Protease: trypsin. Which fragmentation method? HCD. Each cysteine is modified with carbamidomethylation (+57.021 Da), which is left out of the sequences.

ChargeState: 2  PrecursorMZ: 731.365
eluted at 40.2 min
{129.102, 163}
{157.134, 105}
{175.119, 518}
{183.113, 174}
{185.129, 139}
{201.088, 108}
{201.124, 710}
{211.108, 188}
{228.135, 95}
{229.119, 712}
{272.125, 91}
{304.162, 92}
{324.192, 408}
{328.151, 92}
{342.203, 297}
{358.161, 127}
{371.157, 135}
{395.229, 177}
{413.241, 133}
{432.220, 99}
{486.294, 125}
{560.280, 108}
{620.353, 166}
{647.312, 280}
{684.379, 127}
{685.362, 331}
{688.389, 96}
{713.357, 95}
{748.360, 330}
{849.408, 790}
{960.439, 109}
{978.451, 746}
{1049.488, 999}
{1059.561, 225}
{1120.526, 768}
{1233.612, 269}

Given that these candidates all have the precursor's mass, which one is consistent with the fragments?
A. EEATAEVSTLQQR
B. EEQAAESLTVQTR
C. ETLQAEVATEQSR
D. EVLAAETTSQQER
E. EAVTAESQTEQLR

The answer is EVLAAETTSQQER, option D.

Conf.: very strong
Assigned peaks: 157.134 -> int(LA-28), 175.119 -> y1, 185.129 -> int(LA), 201.088 -> int(AE), 201.124 -> a2, 211.108 -> b2-18, 229.119 -> b2, 272.125 -> int(AAE), 304.162 -> y2, 324.192 -> b3-18, 342.203 -> b3, 395.229 -> b4-18, 413.241 -> b4, 432.220 -> y3, 560.280 -> y4, 647.312 -> y5, 748.360 -> y6, 849.408 -> y7, 960.439 -> y8-18, 978.451 -> y8, 1049.488 -> y9, 1120.526 -> y10, 1233.612 -> y11